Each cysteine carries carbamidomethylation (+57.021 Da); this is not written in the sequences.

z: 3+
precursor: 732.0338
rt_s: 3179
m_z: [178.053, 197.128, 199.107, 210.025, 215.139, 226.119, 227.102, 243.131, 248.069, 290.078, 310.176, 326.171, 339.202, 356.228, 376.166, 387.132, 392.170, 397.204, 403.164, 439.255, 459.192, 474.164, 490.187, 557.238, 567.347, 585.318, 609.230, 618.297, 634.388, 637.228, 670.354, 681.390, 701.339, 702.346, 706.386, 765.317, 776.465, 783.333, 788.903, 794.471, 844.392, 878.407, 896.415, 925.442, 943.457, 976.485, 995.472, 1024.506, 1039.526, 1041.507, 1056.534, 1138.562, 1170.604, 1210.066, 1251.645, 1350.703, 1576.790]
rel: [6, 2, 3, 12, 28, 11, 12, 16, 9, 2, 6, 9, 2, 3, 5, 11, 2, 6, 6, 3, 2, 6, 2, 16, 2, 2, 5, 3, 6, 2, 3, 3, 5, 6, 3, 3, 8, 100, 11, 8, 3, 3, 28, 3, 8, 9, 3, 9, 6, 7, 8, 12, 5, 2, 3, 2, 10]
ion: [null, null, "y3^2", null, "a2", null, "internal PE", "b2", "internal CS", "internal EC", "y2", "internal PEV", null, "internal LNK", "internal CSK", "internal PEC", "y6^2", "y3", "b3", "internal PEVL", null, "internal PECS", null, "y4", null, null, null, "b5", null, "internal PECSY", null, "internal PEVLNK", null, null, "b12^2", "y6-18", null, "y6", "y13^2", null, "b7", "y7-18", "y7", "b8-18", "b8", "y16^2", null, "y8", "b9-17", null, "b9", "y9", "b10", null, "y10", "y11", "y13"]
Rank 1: IECSKPEVLNKLPECSYK, probability 99%
Mods: only the fixed ones
Chemical formula: C95H156N24O31S2
Monoisotopic mass: 2193.0810 Da
Precursor mass error: -0.6 ppm
Matched intensity: 80%
Cleavages seen: 12 of 17
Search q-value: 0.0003

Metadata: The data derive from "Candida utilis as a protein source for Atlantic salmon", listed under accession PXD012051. Species of origin: Salmo salar. Sample conditions: material: blood plasma. Protein cleavage by trypsin. Recorded on Q Exactive.